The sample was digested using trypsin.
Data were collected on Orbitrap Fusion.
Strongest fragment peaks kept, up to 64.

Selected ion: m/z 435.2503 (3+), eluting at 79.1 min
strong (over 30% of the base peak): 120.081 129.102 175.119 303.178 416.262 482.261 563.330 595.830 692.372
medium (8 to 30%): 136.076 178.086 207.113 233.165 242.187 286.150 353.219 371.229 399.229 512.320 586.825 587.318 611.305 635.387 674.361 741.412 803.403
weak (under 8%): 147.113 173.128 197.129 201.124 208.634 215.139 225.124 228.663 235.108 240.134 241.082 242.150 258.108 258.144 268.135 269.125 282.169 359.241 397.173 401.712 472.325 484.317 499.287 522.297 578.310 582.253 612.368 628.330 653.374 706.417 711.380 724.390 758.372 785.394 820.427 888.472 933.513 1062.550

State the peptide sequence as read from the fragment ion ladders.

The precursor, m/z 435.2503 with charge state 3+, has neutral mass 1302.729 Da.

Starting from water plus a proton (19.018), the y series reads from the C-terminus:
y1 175.119: +156.101 = R
y2 303.178: +128.059 = Q
y3 416.262: +113.084 = L/I
y4 563.330: +147.068 = F
y5 692.372: +129.042 = E
y6 820.427: +128.055 = Q
y7 933.513: +113.086 = L/I
y8 1062.550: +129.037 = E
Intact peptide (MH+) less the final y ion: 241.19 = a gap (could be K + L/I, in either order)

b ladder (N-terminus first), start = proton (1.007):
b2 242.187: +241.180 = a gap (could be K + L/I, in either order)
b3 371.229: +129.042 = E
b4 484.317: +113.088 = L/I
b5 612.368: +128.051 = Q
b6 741.412: +129.044 = E

These steps get as far as {241.180}ELQEFLQR, leaving the gaps open. Leu and Ile weigh the same, so both are written L.

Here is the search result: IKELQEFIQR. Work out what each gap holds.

IK weighs 241.179, for the gap of 241.180.
The peptide's calculated mass is 1302.730 Da.

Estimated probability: 99%
Assignments: y3 (416.262); y4 (563.330); imm F (120.081); y2 (303.178); y5 (692.372); y1 (175.119); y9++ (595.830); y2-NH3 (286.150); b3 (371.229); b6 (741.412); y9-NH3++ (587.318); y5-H2O (674.361); y9-H2O++ (586.825); b3-H2O (353.219); y6-NH3 (803.403); b2 (242.187); y7 (933.513); int KE-H2O (240.134); y6 (820.427); int KELQ (499.287); int LQ (242.150); b4 (484.317); b5 (612.368); y8 (1062.550); y4++ (282.169); int KE (258.144); b6-NH3 (724.390); y6-H2O++ (401.712); int QE (258.108); y3++ (208.634)